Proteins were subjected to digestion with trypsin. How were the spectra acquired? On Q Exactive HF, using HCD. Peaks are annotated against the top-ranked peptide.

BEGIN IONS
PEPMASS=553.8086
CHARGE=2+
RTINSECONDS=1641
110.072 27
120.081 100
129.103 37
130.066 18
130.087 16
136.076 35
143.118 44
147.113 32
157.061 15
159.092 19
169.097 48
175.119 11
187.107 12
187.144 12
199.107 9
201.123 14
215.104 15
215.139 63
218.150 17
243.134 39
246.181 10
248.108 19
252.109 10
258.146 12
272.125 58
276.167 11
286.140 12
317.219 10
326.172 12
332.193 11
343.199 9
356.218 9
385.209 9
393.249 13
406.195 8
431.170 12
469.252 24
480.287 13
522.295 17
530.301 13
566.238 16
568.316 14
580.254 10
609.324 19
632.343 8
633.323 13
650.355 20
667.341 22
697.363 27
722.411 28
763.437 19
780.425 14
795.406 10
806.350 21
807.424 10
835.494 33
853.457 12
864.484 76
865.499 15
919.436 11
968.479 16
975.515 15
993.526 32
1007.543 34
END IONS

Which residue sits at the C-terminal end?
Lysine (K).

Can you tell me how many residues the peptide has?
Residue count: 9.

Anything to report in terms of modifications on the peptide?
The answer is no.

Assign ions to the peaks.
147.11 = y1; 246.18 = y2; 393.25 = y3; 522.30 = y4; 650.36 = y5; 763.44 = y6; 864.48 = y7; 993.53 = y8; 243.13 = b2; 129.10 = y1-H2O; 130.09 = y1-NH3; 632.34 = y5-H2O; 633.32 = y5-NH3; 975.52 = y8-H2O; 326.17 = b3-H2O; 215.14 = a2; 343.20 = internal TLQ; 120.08 = imm. F

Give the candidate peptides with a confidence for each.
IETLQEFVK
Probability: 99%

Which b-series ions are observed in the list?
b2.

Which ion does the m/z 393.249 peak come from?
m/z 393.249 is assigned as y3, that is, the last 3 residues (FVK), charge 1+.